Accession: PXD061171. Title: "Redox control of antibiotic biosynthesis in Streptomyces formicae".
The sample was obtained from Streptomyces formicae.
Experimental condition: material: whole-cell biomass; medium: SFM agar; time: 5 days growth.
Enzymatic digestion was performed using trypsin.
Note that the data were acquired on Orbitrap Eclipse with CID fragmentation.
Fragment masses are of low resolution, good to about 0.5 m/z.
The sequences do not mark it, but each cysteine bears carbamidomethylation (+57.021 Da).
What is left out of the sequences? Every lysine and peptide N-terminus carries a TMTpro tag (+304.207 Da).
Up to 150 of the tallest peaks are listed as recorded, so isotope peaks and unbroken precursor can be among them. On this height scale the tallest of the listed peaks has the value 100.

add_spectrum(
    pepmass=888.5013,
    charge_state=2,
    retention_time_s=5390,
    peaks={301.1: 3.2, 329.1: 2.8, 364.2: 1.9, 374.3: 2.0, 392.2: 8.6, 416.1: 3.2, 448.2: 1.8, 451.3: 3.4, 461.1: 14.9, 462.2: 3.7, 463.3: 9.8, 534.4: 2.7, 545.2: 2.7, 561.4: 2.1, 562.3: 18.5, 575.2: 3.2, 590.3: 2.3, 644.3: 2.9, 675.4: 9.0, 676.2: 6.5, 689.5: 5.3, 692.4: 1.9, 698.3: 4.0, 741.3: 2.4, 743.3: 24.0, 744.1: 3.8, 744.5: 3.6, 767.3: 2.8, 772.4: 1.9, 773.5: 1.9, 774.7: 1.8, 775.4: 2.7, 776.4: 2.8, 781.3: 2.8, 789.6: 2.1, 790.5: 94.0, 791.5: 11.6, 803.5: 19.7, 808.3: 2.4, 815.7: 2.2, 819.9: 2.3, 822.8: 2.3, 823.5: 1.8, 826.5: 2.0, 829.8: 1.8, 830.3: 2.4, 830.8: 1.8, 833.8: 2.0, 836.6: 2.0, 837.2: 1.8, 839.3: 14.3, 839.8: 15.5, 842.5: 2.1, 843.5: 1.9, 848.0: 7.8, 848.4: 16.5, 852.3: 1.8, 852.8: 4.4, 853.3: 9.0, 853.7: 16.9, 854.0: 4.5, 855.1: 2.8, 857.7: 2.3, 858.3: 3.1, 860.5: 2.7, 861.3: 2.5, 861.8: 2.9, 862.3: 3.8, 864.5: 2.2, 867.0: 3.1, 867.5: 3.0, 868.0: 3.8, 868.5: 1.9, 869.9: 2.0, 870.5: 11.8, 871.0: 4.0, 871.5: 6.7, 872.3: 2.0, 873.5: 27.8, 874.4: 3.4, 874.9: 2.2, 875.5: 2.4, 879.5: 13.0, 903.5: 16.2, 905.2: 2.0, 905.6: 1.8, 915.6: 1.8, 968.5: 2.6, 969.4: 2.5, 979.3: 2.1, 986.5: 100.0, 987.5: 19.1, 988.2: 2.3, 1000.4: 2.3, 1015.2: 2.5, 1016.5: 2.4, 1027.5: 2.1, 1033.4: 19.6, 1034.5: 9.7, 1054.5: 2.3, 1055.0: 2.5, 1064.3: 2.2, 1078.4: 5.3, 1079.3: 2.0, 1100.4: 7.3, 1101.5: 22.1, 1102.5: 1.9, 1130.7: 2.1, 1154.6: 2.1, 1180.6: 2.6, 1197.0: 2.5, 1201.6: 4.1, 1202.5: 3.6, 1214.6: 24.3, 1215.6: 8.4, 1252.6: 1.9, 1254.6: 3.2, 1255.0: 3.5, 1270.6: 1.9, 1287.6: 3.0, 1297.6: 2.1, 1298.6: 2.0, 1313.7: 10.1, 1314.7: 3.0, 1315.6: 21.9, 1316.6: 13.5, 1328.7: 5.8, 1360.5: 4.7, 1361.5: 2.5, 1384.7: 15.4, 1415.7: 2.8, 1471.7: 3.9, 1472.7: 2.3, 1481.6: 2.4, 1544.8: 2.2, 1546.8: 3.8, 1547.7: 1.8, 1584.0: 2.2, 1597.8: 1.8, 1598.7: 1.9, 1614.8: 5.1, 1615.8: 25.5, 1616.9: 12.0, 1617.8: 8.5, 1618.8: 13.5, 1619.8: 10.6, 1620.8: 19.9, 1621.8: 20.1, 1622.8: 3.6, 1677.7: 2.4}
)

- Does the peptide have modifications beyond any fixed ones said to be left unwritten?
  The answer is no.

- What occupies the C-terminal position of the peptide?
  Arginine, R.

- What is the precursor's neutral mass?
  1774.988 Da, the result of (m/z minus 1.00728) times 2.

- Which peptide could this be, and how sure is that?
  * SAVLDLPSQLSWR (confidence 99%)

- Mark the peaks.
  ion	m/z
y8	986.5
b5	790.5
y7	873.5
y10	1214.6
y9	1101.5
y8 13C	987.5
b3	562.3
b6	903.5
y12	1384.7
p-18^2	879.5
b5 13C	791.5
y11	1313.7
b2	463.3
b4	675.4
b1	392.2
b10	1328.7
y5	689.5
y7 13C	874.4
y11 13C	1314.7
y6	776.4
b11	1415.7
a3	534.4
y8-18	968.5
b12-18	1584.0
y4	561.4
b5-18	772.4
y9 13C	1102.5
y3	448.2

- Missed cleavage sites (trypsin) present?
  Zero.

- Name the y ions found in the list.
  y3, y4, y5, y6, y7, y8, y9, y10, y11 and y12.

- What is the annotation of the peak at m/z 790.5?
  The ion b5 accounts for m/z 790.5: the first 5 residues (SAVLD), charge 1+.